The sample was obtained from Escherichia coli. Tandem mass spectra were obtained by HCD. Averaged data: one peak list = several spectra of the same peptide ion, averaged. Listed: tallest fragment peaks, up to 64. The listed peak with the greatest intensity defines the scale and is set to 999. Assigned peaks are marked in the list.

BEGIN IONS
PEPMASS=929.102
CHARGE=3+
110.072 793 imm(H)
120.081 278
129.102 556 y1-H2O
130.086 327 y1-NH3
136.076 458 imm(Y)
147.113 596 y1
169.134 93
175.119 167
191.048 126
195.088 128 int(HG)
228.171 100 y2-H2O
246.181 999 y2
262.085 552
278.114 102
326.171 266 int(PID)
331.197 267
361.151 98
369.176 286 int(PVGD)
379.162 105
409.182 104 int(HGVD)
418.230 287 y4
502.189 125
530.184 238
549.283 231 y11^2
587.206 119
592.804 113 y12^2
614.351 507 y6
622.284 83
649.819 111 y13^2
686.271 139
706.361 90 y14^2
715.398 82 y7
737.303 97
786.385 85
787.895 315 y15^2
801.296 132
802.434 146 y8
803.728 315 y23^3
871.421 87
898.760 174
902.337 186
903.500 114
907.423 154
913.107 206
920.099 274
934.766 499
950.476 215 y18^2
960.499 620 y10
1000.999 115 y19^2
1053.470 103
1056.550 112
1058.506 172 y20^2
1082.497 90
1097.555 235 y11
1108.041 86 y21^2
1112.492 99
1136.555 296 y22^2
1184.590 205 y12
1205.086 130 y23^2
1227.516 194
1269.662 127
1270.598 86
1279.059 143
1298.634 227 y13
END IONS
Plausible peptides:
1) [+43.0058]-MAMHGVDTPIDYLNSHGTSTPVGDVK: near certain
Chemical formula: C118H185N33O41S2
Cleavages seen: 18 of 25
Residues the ladder does not order: M1-M3, P9-D11, G17-T18, P21-V22, G23-D24